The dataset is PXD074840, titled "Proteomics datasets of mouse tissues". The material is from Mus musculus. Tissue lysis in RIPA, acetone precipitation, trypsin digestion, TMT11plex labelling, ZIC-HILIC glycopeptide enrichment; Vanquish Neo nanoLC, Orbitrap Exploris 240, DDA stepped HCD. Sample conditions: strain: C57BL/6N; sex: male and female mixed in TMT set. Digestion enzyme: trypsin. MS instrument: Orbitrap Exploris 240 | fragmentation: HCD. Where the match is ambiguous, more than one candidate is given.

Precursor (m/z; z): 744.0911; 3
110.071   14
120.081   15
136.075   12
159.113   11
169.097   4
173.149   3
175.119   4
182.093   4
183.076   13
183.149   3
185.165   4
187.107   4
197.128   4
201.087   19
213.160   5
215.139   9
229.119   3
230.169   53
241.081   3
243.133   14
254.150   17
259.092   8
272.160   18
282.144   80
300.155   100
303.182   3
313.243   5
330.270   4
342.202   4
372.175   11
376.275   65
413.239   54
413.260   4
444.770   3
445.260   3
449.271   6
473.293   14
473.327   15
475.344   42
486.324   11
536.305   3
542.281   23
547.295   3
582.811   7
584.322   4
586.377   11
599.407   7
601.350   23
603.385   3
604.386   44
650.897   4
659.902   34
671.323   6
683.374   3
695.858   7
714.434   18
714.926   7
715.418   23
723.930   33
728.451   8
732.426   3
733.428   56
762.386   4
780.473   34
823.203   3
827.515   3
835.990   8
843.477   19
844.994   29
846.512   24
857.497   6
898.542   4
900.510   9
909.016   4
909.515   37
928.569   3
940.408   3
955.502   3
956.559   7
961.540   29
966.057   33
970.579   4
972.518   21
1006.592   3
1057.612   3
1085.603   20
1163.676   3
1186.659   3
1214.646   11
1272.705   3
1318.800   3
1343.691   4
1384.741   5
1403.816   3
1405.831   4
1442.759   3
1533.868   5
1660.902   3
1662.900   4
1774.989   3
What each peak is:
* 159.113 = int SV-CO
* 169.097 = int SV-H2O
* 183.076 = b2-H2O
* 185.165 = int VL-CO
* 187.107 = int SV
* 201.087 = b2
* 213.160 = int VL
* 215.139 = int LE-CO
* 229.119 = int DL
* 230.169 = whole tag
* 241.081 = int EE-H2O
* 243.133 = int LE
* 259.092 = int EE
* 272.160 = a3
* 282.144 = b3-H2O
* 300.155 = b3
* 342.202 = int VLE
* 372.175 = int LEE
* 376.275 = y1
* 413.239 = b4
* 473.293 = int K[+229.1629]D
* 475.344 = y2
* 486.324 = int QK[+229.1629]
* 542.281 = b5
* 586.377 = y3-H2O
* 599.407 = int LQK[+229.1629]
* 601.350 = int QK[+229.1629]D
* 604.386 = y3
* 650.897 = y7-H2O 2+
* 659.902 = y7 2+
* 671.323 = b6
* 714.434 = int LQK[+229.1629]D
* 714.926 = y8-H2O 2+
* 715.418 = y4-H2O
* 723.930 = y8 2+
* 728.451 = int ELQK[+229.1629]
* 733.428 = y4
* 780.473 = y9 2+
* 835.990 = y10-H2O 2+
* 844.994 = y10 2+
* 846.512 = y5
* 900.510 = y11-H2O 2+
* 909.515 = y11 2+
* 961.540 = y6
* 966.057 = y12 2+
* 1006.592 = y13-H2O 2+
* 1318.800 = y7
* 1384.741 = b10
Sequence: [+42.0106]-ASVLEELQK[+229.1629]DLEEVK[+229.1629]
Probability correct: 99%
Elemental formula: C93[13C]8H170N20[15N]2O33; Matched intensity: 78%; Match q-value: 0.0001; Observed mass: 2229.251 Da; Order not fixed by the main ion series: A1-S2